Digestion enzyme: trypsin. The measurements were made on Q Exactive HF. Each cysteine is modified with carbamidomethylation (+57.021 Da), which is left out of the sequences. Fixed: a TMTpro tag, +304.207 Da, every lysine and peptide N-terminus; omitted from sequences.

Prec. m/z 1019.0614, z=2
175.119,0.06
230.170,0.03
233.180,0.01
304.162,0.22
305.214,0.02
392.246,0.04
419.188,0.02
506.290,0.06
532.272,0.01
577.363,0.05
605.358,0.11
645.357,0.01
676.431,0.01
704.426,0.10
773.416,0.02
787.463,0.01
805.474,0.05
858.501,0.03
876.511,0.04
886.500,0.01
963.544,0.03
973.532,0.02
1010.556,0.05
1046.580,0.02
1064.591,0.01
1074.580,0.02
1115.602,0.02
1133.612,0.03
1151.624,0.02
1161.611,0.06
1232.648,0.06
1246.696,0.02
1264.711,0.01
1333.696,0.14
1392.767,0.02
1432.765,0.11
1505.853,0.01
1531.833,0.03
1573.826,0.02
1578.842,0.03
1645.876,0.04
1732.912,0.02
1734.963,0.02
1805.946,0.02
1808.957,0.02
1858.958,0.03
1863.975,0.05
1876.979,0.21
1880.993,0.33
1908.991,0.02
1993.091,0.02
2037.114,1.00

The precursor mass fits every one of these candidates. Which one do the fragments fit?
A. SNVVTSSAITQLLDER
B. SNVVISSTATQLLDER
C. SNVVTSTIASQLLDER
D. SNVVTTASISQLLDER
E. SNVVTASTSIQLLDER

Answer: E

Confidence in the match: 99%
Peak identities: y1 at 175.119, y2 at 304.162, y3 at 419.188, y4 at 532.272, y5 at 645.357, y6 at 773.416, y7 at 886.500, y8 at 973.532, y9 at 1074.580, y10 at 1161.611, y11 at 1232.648, y12 at 1333.696, y13 at 1432.765, y14 at 1531.833, y15 at 1645.876, b1 at 392.246, b2 at 506.290, b3 at 605.358, b4 at 704.426, b5 at 805.474, b6 at 876.511, b7 at 963.544, b8 at 1064.591, b9 at 1151.624, b10 at 1264.711, b11 at 1392.767, b12 at 1505.853, b5-H2O at 787.463, b6-H2O at 858.501, b8-H2O at 1046.580, b9-H2O at 1133.612, b10-H2O at 1246.696, a3 at 577.363, a4 at 676.431, parent-NH3++ at 1010.556, parent at 2037.114, cleaved tag at 305.214